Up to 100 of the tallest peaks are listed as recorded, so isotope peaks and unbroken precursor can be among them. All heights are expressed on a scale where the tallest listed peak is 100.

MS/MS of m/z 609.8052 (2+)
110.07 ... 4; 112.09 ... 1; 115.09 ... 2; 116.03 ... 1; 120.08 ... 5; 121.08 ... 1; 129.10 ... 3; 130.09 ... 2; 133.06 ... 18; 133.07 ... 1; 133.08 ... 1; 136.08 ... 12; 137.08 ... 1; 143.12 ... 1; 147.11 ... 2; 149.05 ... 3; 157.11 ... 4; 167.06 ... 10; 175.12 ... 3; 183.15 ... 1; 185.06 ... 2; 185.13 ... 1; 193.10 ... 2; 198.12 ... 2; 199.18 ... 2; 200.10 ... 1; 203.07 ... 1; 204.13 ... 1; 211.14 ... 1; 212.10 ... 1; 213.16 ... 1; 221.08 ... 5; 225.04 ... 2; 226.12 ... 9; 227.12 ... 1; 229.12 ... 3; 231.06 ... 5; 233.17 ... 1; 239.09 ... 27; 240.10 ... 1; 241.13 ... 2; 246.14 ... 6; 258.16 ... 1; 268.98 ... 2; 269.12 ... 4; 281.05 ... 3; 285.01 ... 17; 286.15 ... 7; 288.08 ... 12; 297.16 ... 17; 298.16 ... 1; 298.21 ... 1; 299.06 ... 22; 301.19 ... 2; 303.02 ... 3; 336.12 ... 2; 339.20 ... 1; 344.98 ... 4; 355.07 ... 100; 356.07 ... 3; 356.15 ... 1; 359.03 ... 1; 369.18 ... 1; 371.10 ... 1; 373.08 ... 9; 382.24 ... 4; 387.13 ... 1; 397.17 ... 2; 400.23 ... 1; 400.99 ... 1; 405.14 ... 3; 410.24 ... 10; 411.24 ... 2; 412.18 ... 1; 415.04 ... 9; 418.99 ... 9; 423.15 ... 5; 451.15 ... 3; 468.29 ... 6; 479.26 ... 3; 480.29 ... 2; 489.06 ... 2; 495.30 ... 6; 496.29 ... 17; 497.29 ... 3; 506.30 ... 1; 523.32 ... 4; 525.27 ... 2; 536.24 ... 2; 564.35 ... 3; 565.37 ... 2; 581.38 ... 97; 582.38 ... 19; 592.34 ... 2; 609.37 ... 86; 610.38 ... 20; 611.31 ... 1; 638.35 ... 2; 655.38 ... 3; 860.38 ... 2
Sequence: DDGYLPQALLN - 85% or other - 15%
Calculated monoisotopic mass: 1217.5928 Da
Precursor mass error: +2.5 ppm
Matched intensity: 10%
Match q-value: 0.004
Precursor neutral mass: 1217.596 Da
Order not shown by the fragments: P6-A8
Peaks accounted for: {"133.06": "y1", "246.14": "y2", "655.38": "y6", "231.06": "b2", "288.08": "b3", "451.15": "b4", "860.38": "b8", "116.03": "y1-17", "229.12": "y2-17", "638.35": "y6-17", "203.07": "a2", "423.15": "a4", "136.08": "Imm-Y", "137.08": "Imm-Y+i"}

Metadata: The protein sample was treated with trypsin for digestion. Instrument: Q Exactive; fragmentation: HCD.